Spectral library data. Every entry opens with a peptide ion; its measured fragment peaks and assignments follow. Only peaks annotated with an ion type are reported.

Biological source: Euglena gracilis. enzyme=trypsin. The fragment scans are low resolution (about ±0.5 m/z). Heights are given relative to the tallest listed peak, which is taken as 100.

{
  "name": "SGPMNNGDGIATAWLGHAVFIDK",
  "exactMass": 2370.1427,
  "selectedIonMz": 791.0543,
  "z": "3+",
  "ms2": [[886.46,100,"y8"],[885.95,62,"y17^2"],[743.68,46,"b15^2"],[942.97,45,"y18^2"],[887.46,43,"y8 iso1"],[1000.50,39,"y19^2"],[999.55,33,"y9"],[522.26,30,"y4"],[584.19,19,"b6-17"],[593.30,18,"y10^2"],[470.14,17,"b5-17"],[1185.65,16,"y10"],[762.36,16,"y22^3 or y14-18^2"],[799.91,15,"y15^2"],[601.22,14,"b6"],[1186.64,13,"y10 iso1"],[830.44,12,"b9"],[714.87,11,"y13^2"],[1256.67,11,"y11"],[500.26,11,"y9^2"],[242.08,10,"b3"],[829.43,10,"y7"],[679.34,9,"y12^2"]]
}
Match confidence: 0.99